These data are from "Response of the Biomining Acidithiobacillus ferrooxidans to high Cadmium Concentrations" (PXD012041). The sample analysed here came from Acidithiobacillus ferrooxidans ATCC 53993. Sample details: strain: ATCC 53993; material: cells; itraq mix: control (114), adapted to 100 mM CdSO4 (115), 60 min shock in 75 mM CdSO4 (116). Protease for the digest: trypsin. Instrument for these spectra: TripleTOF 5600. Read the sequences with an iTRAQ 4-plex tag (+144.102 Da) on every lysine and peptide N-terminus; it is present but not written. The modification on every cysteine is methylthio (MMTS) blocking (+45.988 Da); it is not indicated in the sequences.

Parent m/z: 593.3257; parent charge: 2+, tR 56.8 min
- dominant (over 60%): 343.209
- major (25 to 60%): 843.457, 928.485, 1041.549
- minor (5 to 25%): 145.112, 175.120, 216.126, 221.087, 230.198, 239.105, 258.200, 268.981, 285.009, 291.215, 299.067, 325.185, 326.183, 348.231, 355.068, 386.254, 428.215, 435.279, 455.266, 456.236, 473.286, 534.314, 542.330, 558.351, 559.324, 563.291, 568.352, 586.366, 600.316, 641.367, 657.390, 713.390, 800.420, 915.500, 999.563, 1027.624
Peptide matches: {"LQSLAADPAR": "probable, 90%"}
Mods: only the fixed ones
Molecular formula: C48[13C]3H88N15[15N]O16
Theoretical neutral mass: 1184.6635 Da
Precursor mass error: -22.5 ppm
Precursor neutral mass: 1184.637 Da
Residues whose order the peaks leave open: A5-D7, P8-A9
Peak annotations: {"175.12": "y1", "230.20": "a1", "326.18": "y3-NH3", "343.21": "y3", "386.25": "b2", "455.27": "b3-H2O", "456.24": "y9-NH3++", "473.29": "b3", "568.35": "b4-H2O", "586.37": "b4", "600.32": "y6", "713.39": "y7", "800.42": "y8", "843.46": "b7", "928.49": "y9"}